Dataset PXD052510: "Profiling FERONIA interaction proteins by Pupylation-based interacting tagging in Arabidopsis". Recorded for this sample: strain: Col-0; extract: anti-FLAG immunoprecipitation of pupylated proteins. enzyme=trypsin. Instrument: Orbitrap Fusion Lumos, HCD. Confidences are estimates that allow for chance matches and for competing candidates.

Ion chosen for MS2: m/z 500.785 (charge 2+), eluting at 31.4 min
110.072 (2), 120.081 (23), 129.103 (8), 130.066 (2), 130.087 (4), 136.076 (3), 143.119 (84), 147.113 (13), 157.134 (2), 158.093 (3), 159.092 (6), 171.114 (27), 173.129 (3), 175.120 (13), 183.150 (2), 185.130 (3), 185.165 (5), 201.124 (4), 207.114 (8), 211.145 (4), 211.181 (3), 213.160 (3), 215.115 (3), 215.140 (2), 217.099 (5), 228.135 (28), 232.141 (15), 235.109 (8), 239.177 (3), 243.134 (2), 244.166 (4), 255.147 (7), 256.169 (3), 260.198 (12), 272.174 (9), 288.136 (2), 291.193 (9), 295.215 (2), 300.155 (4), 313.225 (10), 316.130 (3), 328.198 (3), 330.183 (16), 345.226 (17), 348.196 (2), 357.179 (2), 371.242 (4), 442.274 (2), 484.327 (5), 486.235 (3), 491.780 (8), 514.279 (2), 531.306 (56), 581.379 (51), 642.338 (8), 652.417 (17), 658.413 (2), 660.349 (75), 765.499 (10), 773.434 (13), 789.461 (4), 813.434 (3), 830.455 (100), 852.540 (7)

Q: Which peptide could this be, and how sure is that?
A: GLGELWGLR (prob. 0.98)

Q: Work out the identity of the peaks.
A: 143.119 = a2+, 158.093 = y1-NH3+, 159.092 = W immonium, 171.114 = b2+, 175.120 = y1+, 215.140 = int. EL-CO, 228.135 = b3+, 243.134 = int. EL, 300.155 = int. LGE, 328.198 = y3-NH3+, 345.226 = y3+, 357.179 = b4+, 486.235 = int. GELW, 491.780 = precursor-H2O++, 514.279 = y4-NH3+, 531.306 = y4+, 773.434 = y6+, 813.434 = y7-NH3+, 830.455 = y7+
Likely also present: FSLAPLVPR/2 at m/z 500.31, with 235.109 = b2+, 272.174 = y2+, 348.196 = b3+, 371.242 = y3+, 484.327 = y4+, 581.379 = y5+, 652.417 = y6+, 765.499 = y7+